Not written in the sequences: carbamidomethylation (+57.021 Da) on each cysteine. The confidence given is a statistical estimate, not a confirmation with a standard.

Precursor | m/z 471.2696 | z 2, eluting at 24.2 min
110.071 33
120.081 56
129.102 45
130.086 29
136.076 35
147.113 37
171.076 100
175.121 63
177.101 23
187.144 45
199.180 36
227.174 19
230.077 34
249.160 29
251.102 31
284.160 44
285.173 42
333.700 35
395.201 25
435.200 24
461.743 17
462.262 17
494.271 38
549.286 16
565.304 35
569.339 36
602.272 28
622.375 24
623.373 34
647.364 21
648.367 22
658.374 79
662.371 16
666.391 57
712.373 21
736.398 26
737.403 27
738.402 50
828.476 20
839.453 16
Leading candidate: LLLPDNEK - confident
Modified residues: none
Molecular formula: C42H72N10O14
Explained intensity: 21%
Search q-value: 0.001
Source protein: Inositol polyphosphate-5-phosphatase F (INPP5F, F1MCQ6)
Position in protein: 608-615
Taxon: Bos taurus
Neutral mass: 940.525 Da
Peak identities:
110.071 33 none
120.081 56 none
129.102 45 y1-H2O
130.086 29 y1-NH3
136.076 35 none
147.113 37 y1
171.076 100 none
175.121 63 none
177.101 23 none
187.144 45 none
199.180 36 a2
227.174 19 b2
230.077 34 none
249.160 29 none
251.102 31 none
284.160 44 none
285.173 42 none
333.700 35 none
395.201 25 none
435.200 24 none
461.743 17 none
462.262 17 precursor-H2O²⁺
494.271 38 none
549.286 16 none
565.304 35 none
569.339 36 none
602.272 28 y5
622.375 24 none
623.373 34 none
647.364 21 none
648.367 22 b6-H2O
658.374 79 none
662.371 16 none
666.391 57 b6
712.373 21 none
736.398 26 none
737.403 27 none
738.402 50 none
828.476 20 none
839.453 16 none

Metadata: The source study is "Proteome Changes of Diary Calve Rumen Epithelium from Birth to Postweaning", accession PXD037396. Taxon: Bos taurus. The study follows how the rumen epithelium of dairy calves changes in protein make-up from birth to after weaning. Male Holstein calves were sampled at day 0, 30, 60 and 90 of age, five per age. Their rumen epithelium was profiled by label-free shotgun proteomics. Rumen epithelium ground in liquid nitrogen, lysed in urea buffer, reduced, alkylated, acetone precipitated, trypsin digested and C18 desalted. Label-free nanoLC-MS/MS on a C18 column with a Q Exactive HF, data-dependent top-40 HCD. The sample: strain: Holstein; material: rumen epithelium. Enzyme: trypsin. Mass spectrometer Q Exactive HF, fragmentation HCD.